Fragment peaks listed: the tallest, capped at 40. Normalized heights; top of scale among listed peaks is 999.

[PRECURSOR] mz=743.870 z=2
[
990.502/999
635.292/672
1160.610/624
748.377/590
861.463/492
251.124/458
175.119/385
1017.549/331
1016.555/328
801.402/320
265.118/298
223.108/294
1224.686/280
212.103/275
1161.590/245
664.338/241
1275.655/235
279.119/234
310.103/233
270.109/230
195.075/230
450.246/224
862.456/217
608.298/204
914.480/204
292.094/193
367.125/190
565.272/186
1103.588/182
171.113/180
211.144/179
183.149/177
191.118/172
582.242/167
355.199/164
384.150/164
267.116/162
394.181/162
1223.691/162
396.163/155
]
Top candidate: NPDGIELLSNVC[Carbamidomethyl]R
Chance of being right: 0.99
Mods: carbamidomethylation on C12
Cleavages seen: 8 of 12
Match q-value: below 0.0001
Protein match: 2Fe-2S (Rieske)cluster-containing dioxygenase large terminal subunit (Rmet_2618, Q1LK31)
Protein positions: 70-82
Neutral mass: 1485.725 Da
Residues the ladder does not order: N1-P2, S9-C12
Matched peaks:
y(8): 990.502
y(5): 635.292
y(10): 1160.610
y(6): 748.377
y(7): 861.463
y(1): 175.119
b(2): 212.103
b(3)-17: 310.103
int. PDG: 270.109
b(2)-17: 195.075
b(4)-17: 367.125
y(9): 1103.588
int. GI: 171.113
b(4): 384.150

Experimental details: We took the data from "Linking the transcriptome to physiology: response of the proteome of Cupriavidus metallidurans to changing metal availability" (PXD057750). The sample derives from Cupriavidus metallidurans CH34. Conditions of this sample: medium: Tris-buffered mineral salt medium with sodium gluconate. Protein cleavage by trypsin. Which instrument and fragmentation? Orbitrap Exploris 480 and HCD.